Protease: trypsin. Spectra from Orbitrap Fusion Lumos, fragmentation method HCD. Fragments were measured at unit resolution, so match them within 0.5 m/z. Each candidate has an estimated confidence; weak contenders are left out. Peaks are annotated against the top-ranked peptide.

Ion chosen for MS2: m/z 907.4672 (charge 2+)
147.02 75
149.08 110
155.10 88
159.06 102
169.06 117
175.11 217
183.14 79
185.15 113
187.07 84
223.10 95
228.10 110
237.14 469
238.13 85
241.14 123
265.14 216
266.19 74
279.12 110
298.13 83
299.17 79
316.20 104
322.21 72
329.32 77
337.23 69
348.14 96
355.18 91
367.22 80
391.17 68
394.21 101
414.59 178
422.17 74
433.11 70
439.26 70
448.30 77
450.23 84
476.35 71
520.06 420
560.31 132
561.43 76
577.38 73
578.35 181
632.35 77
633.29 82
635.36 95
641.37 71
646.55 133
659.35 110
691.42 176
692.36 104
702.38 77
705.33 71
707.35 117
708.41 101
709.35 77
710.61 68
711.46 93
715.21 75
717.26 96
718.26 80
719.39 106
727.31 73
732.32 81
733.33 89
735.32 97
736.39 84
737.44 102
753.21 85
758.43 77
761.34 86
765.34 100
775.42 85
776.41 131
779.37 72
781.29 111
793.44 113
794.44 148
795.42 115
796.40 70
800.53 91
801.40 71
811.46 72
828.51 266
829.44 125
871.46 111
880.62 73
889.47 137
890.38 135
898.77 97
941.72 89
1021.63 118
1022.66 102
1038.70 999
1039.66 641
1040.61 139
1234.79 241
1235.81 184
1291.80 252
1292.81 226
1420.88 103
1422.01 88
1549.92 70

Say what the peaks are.
m/z 175.11: y1
m/z 237.14: a2
m/z 265.14: b2
m/z 322.21: y2
m/z 394.21: b3
m/z 450.23: y3
m/z 520.06: y8²⁺
m/z 560.31: y4-H2O
m/z 578.35: y4
m/z 646.55: y11²⁺
m/z 659.35: b6-H2O
m/z 691.42: y5
m/z 692.36: y5 iso1
m/z 758.43: b7-H2O
m/z 775.42: y13²⁺
m/z 776.41: b7
m/z 811.46: y6-NH3
m/z 828.51: y6
m/z 829.44: y6 iso1
m/z 898.77: p-H2O²⁺
m/z 941.72: y7
m/z 1021.63: y8-NH3
m/z 1038.70: y8
m/z 1039.66: y8 iso1
m/z 1234.79: y10
m/z 1235.81: y10 iso1
m/z 1291.80: y11
m/z 1292.81: y11 iso1
m/z 1420.88: y12
m/z 1422.01: y12 iso1
m/z 1549.92: y13

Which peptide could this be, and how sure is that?
TYEEGPVPIHLQQFR (very high)